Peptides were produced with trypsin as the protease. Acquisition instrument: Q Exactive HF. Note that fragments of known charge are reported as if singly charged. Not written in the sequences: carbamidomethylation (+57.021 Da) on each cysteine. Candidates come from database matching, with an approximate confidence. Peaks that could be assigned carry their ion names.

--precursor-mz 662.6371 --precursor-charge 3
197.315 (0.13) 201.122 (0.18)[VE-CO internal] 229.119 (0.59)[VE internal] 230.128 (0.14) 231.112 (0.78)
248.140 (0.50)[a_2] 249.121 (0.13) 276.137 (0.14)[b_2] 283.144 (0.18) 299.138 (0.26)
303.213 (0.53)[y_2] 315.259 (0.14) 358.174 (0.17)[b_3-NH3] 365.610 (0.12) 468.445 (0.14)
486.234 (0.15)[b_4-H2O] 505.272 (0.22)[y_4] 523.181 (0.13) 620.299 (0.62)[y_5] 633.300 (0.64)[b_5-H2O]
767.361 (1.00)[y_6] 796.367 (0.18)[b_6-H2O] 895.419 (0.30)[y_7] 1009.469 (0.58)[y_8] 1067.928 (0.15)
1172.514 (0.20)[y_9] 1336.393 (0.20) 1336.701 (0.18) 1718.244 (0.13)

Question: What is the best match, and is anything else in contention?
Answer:
#1 QFVEFYYNQFDSDRK (very strong)